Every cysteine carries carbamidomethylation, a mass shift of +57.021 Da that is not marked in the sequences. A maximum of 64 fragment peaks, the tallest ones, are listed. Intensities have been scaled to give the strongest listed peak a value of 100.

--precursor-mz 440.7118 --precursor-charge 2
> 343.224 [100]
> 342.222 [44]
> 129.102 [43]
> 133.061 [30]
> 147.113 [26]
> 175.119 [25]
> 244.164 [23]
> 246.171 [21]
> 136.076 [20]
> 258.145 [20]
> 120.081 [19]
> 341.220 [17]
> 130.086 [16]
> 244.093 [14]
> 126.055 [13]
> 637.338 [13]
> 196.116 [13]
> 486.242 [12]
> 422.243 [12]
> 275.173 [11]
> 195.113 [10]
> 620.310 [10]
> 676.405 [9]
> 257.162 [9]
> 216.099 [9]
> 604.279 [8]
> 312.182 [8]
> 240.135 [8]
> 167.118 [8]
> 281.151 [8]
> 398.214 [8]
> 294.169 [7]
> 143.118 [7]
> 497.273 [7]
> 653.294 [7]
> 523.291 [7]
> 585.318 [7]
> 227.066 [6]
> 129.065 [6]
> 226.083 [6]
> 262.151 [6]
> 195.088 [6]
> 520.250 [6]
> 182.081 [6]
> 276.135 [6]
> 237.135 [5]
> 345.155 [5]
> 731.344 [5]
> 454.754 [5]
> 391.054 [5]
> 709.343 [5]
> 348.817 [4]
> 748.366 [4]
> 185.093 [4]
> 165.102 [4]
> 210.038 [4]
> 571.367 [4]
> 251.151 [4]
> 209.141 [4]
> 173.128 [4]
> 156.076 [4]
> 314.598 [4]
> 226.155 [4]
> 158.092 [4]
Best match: DQNTFQK
How sure: firm, 99%
Mods: none | Elemental formula: C37H57N11O14 | Matched intensity: 30% | Bonds covered: 5 of 6 | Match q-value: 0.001 | Species: Homo sapiens | Neutral mass: 879.409 Da
Identified fragments: 120.081: imm(F) | 129.102: y1-18 | 130.086: y1-17 | 147.113: y1 | 216.099: a2 | 226.083: b2-18 | 227.066: b2-17 | 244.093: b2 | 257.162: y2-18 | 258.145: y2-17 | 262.151: y4(2+) | 275.173: y2 | 422.243: y3 | 523.291: y4 | 620.310: y5-17 | 637.338: y5 | 748.366: y6-17

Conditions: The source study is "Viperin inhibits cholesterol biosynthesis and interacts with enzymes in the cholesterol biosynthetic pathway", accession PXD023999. The sample comes from Homo sapiens. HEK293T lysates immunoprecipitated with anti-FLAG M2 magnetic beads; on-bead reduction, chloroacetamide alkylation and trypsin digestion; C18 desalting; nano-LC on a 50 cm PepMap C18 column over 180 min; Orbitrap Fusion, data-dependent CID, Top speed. Conditions of this sample: strain: HEK293T; material: cells; genotype: 3x-FLAG-viperin overexpression; treatment: anti-FLAG pull-down; extract: anti-FLAG immunoprecipitation. The protease here was trypsin. Data were collected with HCD fragmentation on Orbitrap Fusion.